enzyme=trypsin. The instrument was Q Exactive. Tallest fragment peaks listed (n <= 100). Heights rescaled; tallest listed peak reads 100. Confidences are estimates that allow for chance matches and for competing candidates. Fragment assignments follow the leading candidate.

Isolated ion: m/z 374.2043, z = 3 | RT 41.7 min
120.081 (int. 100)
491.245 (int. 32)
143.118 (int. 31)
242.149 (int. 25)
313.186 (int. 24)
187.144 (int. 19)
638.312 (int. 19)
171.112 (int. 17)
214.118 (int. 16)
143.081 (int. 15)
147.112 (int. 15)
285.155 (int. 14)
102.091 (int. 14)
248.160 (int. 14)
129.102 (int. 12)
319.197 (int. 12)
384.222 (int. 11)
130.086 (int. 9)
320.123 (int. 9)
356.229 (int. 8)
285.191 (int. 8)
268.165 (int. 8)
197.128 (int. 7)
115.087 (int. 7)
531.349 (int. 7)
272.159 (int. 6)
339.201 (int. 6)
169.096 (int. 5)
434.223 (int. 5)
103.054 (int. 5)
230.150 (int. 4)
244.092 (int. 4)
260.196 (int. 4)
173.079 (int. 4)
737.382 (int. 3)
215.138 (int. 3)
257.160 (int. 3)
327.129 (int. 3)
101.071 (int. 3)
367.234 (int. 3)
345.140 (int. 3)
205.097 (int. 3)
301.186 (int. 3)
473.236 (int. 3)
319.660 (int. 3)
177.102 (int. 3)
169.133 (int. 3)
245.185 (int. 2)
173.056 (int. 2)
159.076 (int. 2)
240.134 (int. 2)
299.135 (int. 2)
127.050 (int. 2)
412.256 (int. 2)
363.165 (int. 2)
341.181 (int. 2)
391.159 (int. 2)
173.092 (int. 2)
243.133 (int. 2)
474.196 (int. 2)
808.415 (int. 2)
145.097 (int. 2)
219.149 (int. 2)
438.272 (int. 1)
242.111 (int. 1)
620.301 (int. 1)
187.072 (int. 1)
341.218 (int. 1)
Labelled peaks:
| m/z | ion |
|---|---|
| 147.112 | y(1) +K |
| 248.160 | y(2) +T |
| 319.197 | y(3) +A |
| 434.223 | y(4) +D |
| 491.245 | y(5) +G |
| 638.312 | y(6) +F |
| 319.660 | y(6)^2+ |
| 737.382 | y(7) +V |
| 808.415 | y(8) +A |
| 171.112 | b(2) +AV |
| 242.149 | b(3) +A |
| 313.186 | b(4) +A |
| 384.222 | b(5) +A |
| 129.102 | y(1)-18 |
| 130.086 | y(1)-17 |
| 230.150 | y(2)-18 |
| 301.186 | y(3)-18 |
| 473.236 | y(5)-18 |
| 620.301 | y(6)-18 |
| 143.118 | a(2) |
| 285.191 | a(4) |
| 356.229 | a(5) |
| 115.087 | int(AA-28) |
| 143.081 | int(AA) |
| 145.097 | int(AT-28) |
| 159.076 | int(DA-28) |
| 173.056 | int(GD) |
| 173.092 | int(AT) |
| 177.102 | int(FG-28) |
| 187.072 | int(DA) |
| 205.097 | int(FG) |
| 214.118 | int(AAA) |
| 244.092 | int(GDA) |
| 320.123 | int(FGD) |
| 345.140 | int(GDAT) |
| 391.159 | int(FGDA) |
| 120.081 | imm. F |
Likeliest peptide: AVAAAVFGDATK
Certainty: 99%
Runners-up: none in contention
Modifications: none; Monoisotopic mass: 1119.5924 Da; Precursor mass error: -1.2 ppm; Explained intensity: 76%; Bond coverage: 10 of 11; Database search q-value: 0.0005; Precursor neutral mass: 1119.591 Da; Stretches of unproven order: A1-V2